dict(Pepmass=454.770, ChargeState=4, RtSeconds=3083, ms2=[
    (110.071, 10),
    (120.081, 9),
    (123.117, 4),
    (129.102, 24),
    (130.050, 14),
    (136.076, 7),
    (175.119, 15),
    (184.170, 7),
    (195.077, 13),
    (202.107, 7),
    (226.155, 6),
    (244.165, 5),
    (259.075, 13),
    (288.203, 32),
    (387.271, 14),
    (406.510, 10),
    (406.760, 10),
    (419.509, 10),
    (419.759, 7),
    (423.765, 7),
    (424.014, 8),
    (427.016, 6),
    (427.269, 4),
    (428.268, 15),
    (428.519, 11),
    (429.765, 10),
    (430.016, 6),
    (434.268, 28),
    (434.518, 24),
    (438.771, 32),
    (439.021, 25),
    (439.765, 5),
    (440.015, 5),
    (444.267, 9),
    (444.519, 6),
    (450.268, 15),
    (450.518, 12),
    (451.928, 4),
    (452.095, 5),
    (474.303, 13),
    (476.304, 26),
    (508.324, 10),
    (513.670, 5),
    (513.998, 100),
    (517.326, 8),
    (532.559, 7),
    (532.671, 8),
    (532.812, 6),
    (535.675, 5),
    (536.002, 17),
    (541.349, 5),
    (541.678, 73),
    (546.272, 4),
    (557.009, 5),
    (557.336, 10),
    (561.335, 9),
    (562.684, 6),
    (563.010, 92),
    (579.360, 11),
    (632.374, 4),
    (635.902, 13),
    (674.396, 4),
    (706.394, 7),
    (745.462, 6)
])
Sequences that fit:
#1 (+42.01)-SM(+15.99)LRLQKRLASSVLR | confident, 99%
Mods: acetylation on the N-terminus and oxidation on M2 | Calculated mass: 1815.0513 Da | Intensity explained: 50% | Backbone bonds with an ion: 12 of 14 | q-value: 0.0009 | Protein match: Large ribosomal subunit protein eL19 (RPL19, P84098) | Residues: 2-16 | Species: Homo sapiens | Precursor neutral mass: 1815.051 Da
Explained peaks: 175.119 (y1) | 288.203 (y2) | 387.271 (y3) | 474.303 (y4) | 561.335 (y5) | 632.374 (y6) | 745.462 (y7) | 579.360 (y10(2+)) | 635.902 (y11(2+)) | 476.304 (y12(3+)) | 513.998 (y13(3+)) | 563.010 (y14(3+)) | 130.050 (b1) | 546.272 (b4) | 259.075 (b2-H2O) | 706.394 (b12-H2O(2+)) | 438.771 (p-CH4SO(4+)) | 450.268 (p-H2O(4+)) | 450.518 (p-NH3(4+)) | 439.021 (p-CH4SO(4+) M+1)

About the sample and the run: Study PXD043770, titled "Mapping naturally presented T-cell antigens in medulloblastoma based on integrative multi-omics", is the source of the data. The sample is from Homo sapiens. Tissue lysed in CHAPS buffer; HLA-I (W6/32) and HLA-II (Tü39/L243) immunoaffinity purification, TFA elution, ultrafiltration; some ZipTip C18 desalted, others direct injection; label-free DDA on Orbitrap Fusion Lumos. The peptides under study were measured in the absence of a protease digestion step. Mass spectrometer: Orbitrap Fusion Lumos. Fragmentation method: HCD.